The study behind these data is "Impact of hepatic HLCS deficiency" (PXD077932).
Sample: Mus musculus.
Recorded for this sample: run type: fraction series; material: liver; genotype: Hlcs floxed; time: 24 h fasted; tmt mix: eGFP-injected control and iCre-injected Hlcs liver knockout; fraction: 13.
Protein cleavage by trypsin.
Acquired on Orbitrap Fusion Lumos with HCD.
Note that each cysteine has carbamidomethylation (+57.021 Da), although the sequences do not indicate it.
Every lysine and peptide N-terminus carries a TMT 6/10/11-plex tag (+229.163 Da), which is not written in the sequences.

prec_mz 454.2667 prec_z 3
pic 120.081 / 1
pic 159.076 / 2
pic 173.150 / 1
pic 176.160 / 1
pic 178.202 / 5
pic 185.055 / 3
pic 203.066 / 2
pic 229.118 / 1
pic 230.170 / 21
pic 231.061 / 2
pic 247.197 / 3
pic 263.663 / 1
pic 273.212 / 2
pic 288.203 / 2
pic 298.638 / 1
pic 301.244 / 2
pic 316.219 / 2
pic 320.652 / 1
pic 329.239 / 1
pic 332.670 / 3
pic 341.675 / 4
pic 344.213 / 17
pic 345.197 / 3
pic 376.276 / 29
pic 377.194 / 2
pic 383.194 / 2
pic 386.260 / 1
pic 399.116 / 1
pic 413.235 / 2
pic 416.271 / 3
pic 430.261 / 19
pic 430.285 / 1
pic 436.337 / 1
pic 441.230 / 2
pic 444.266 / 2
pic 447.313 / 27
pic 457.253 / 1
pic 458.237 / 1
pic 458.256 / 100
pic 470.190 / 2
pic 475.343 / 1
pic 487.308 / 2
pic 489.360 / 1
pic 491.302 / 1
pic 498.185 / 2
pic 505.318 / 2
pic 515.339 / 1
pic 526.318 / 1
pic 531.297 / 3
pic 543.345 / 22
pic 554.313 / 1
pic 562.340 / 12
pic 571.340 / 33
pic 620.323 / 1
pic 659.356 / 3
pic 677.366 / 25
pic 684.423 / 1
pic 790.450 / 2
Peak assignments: 203.066 -> int DD-CO; 229.118 -> int ID; 230.170 -> cleaved tag; 231.061 -> int DD; 316.219 -> a1+; 344.213 -> b1+; 376.276 -> y1+; 430.261 -> a2+; 430.285 -> y2-NH3+; 441.230 -> b2-NH3+; 447.313 -> y2+; 458.256 -> b2+; 543.345 -> a3+; 554.313 -> b3-NH3+; 562.340 -> y3+; 571.340 -> b3+; 659.356 -> y4-H2O+; 677.366 -> y4+; 684.423 -> b4+; 790.450 -> y5+
What it could be:
1. NNLIDDAK (confidence 0.99)
Modifications: only the fixed ones
Theoretical neutral mass: 1359.7764 Da
Matched intensity: 82%
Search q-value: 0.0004
Order taken from the database: none